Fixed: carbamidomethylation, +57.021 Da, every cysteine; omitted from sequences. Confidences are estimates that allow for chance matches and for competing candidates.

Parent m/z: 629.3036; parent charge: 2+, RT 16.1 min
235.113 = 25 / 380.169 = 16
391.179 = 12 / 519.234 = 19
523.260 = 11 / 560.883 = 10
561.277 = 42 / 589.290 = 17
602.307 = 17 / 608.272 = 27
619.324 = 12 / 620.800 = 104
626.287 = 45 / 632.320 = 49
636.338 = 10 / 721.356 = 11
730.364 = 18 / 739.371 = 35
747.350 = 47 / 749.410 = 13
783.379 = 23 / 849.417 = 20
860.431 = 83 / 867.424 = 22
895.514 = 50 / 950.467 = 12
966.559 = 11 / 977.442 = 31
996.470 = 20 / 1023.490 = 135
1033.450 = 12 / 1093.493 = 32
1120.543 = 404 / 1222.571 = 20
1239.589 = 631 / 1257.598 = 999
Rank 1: HPYLDIQEDK
Probability correct: 99%
Modifications: none | Molecular formula: C56H84N14O19 | Precursor mass error: -8.8 ppm | Intensity explained: 65% | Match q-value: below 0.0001 | Organism: Periconia digitata | Stretches of unproven order: D9-K10
Peak identities:
380.17 → b3-18
391.18 → y3
519.23 → y4
608.27 → b5-18
626.29 → b5
632.32 → y5
721.36 → b6-18
739.37 → b6
747.35 → y6
849.42 → b7-18
860.43 → y7
867.42 → b7
996.47 → b8
1023.49 → y8
1093.49 → b9-18
1120.54 → y9
1257.60 → precursor

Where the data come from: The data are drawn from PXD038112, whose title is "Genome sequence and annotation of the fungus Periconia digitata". The biological source of the sample is Periconia digitata. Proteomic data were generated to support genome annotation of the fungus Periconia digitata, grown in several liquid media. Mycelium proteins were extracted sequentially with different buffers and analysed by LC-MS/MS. Sample conditions: strain: Y3 (CNCM I-4278); material: mycelium. Digested with trypsin. Tandem mass spectra were obtained on timsTOF Pro.